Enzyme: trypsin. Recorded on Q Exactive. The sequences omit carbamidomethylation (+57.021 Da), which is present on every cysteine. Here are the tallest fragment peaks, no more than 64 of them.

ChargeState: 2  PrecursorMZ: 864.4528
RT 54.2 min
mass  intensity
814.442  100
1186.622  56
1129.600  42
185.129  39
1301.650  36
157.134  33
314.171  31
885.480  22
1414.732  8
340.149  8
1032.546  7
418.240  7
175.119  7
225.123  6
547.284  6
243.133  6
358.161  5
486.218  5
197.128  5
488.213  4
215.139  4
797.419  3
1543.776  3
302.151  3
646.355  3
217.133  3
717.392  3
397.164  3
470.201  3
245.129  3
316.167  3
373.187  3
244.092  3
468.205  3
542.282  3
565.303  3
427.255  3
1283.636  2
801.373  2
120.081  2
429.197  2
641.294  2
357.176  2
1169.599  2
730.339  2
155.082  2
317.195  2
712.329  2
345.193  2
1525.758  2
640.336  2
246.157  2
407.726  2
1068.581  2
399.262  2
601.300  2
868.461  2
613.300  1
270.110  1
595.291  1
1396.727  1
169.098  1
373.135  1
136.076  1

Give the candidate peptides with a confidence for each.
  AIELDGPFAPAVETAAR (firm)

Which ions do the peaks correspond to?
120.081 immonium F, 155.082 internal-GP, 157.134 a2, 169.098 internal-AP, 175.119 y1, 185.129 b2, 215.139 internal-IE-CO, 217.133 internal-PF-CO, 225.123 internal-IE-H2O, 243.133 internal-IE, 245.129 internal-PF, 246.157 y2, 270.110 internal-DGP, 302.151 internal-GPF, 314.171 b3, 316.167 internal-PFA, 317.195 y3, 340.149 internal-ELD-H2O, 358.161 internal-ELD, 373.187 internal-GPFA, 399.262 a4, 407.726 y8^2, 418.240 y4, 427.255 b4, 542.282 b5, 547.284 y5, 565.303 y11^2, 646.355 y6, 717.392 y7, 797.419 y8-NH3, 814.442 y8, 868.461 y9-NH3, 885.480 y9, 1032.546 y10, 1129.600 y11, 1169.599 y12-NH3, 1186.622 y12, 1283.636 y13-H2O, 1301.650 y13, 1396.727 y14-H2O, 1414.732 y14, 1525.758 y15-H2O, 1543.776 y15

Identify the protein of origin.
Acetylornithine aminotransferase (argD, Q0RFA9), residues 341 to 357.

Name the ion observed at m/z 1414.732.
The peak at m/z 1414.732 is assigned to y14, which represents the last 14 residues (LDGPFAPAVETAAR), charge 1+.

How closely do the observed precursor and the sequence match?
+1.2 ppm, based on a calculated m/z of 864.4518.

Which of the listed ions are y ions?
y1, y2, y3, y4, y5, y6, y7, y8, y9, y10, y11, y12, y13, y14 and y15.